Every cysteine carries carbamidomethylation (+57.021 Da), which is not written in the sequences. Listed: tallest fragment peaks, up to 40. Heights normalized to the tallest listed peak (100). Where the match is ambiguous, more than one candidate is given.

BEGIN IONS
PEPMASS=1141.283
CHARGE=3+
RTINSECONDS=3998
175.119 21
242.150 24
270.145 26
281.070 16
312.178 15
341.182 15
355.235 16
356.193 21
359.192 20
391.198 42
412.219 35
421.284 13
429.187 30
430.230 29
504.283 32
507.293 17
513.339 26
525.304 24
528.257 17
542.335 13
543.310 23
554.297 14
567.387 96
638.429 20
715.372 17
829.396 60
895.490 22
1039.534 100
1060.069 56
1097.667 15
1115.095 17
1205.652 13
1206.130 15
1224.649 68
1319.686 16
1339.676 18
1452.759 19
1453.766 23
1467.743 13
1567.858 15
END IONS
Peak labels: y1 175.119, y2 312.178, y6 829.396, y8 1039.534, y10 1224.649, y11 1339.676, y12 1452.759, y19^2 1060.069, b4 359.192, b5 430.230, b6 543.310, y15-NH3^2 895.490, y20-H2O^2 1115.095, b3-H2O 270.145, b4-H2O 341.182, b5-H2O 412.219, b6-H2O 525.304, internal LQ 242.150, internal LLQ 355.235, internal LQN 356.193, internal NLY 391.198, internal PTGGQL 554.297, y12 M+1 1453.766
Possible identities:
* STVAALLQNLYQPTGGQLLLDGKPLPQYEHR isolated at M+1 (confidence 45%)
* STVAALLQNLYQ(+0.98)PTGGQLLLDGKPLPQYEHR (confidence 35%)
* STVAALLQN(+0.98)LYQPTGGQLLLDGKPLPQYEHR (confidence 5%)
Source protein: Antigen peptide transporter 1 (TAP1, Q03518) | Residues: 545-575 | Organism: Homo sapiens

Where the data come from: This sample is of Homo sapiens origin. Experimental condition: clinical group: histologically normal; time: adult; material: monocytes; extract: basic reversed-phase peptide fractionation; method: basic reversed-phase fractionation, LTQ Orbitrap Elite; fraction: 05. Enzymatic digestion was performed using trypsin. Fragmentation = HCD.